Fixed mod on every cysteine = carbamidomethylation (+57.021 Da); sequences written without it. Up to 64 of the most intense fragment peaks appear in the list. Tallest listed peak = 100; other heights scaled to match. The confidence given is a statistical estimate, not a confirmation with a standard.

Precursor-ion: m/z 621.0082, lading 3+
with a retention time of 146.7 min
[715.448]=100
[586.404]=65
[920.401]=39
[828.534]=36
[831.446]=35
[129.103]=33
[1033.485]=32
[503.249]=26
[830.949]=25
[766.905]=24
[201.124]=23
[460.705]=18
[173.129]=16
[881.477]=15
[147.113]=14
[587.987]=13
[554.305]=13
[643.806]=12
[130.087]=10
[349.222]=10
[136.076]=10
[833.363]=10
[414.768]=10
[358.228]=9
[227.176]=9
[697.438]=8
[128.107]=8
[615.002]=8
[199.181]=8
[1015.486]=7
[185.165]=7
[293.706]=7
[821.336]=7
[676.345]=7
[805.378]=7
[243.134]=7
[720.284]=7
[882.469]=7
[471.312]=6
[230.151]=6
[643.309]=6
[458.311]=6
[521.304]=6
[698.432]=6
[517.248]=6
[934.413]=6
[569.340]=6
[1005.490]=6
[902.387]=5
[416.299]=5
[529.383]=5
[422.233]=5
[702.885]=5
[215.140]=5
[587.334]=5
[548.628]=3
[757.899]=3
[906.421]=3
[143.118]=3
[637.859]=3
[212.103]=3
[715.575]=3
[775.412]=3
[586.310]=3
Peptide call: VTKEEW[+31.9898]DIIEGLIRK
Est. probability: 0.90
Modifications: dioxidation on W6
Elemental formula: C83H137N21O27
Share of listed intensity explained: 78%
Bonds covered: 12 of 14
Protein's organism: Mus musculus
Observed mass: 1860.003 Da
Residues the ladder does not order: I13-R14
Marked peaks: y1+ at 147.113, y3+ at 416.299, y4+ at 529.383, y5+ at 586.404, y5++ at 293.706, y6+ at 715.448, y6++ at 358.228, y7+ at 828.534, y7++ at 414.768, y8++ at 471.312, y10++ at 637.859, y12++ at 766.905, y13++ at 830.949, y13+++ at 554.305, y14++ at 881.477, y14+++ at 587.987, b2+ at 201.124, b6+ at 805.378, b7+ at 920.401, b7++ at 460.705, b8+ at 1033.485, b8++ at 517.248, y1-H2O+ at 129.103, y1-NH3+ at 130.087, y6-H2O+ at 697.438, y6-H2O++ at 349.222, y12-H2O++ at 757.899, b7-H2O+ at 902.387, a2+ at 173.129, a8+ at 1005.490, precursor-H2O+++ at 615.002, int II-CO at 199.181, int IE-CO at 215.140, int II at 227.176, int TK at 230.151, int IE at 243.134, y13++ isotope at 831.446

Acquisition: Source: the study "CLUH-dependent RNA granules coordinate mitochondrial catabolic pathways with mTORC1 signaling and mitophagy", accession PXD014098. The specimen is from Mus musculus. Sample details: material: primary hepatocytes; genotype: liver-specific Cluh knockout. The digest was prepared with trypsin. Which instrument and fragmentation? Q Exactive and HCD.